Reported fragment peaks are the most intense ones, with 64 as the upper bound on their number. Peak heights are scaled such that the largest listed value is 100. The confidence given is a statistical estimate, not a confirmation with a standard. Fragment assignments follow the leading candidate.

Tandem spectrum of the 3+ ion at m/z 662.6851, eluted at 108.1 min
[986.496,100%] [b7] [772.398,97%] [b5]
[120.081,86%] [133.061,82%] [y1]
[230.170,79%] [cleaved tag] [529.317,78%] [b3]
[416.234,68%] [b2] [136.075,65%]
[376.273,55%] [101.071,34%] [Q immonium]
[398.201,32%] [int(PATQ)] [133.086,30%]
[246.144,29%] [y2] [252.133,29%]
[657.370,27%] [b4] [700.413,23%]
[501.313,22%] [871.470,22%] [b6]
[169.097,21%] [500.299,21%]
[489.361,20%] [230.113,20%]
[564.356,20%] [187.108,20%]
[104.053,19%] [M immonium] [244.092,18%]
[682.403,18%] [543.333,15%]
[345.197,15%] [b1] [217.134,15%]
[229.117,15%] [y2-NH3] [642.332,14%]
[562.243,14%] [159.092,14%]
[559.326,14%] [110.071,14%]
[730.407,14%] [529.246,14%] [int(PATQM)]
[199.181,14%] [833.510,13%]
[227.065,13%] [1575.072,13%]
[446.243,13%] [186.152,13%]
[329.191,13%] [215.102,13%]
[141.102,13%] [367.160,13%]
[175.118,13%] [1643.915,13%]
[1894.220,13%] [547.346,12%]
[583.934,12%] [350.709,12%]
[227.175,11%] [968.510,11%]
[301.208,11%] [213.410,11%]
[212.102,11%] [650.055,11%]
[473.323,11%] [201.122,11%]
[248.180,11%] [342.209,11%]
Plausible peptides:
#1 (+229.16)-DALQDVDPATQMLLLN: 0.99
Precursor error: -0.4 ppm; Share of listed intensity explained: 44%; Cleavages seen: 9 of 15; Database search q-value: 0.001; Precursor neutral mass: 1985.033 Da; Specificity: one end was not made by the enzyme; Stretches of unproven order: P8-L14

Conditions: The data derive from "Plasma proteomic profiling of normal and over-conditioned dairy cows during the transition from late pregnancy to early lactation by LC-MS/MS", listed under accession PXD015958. Origin (species): Bos taurus. Experimental condition: strain: Holstein; material: blood plasma. The proteins underwent trypsin digestion. Mass spectrometer used: Q Exactive Plus.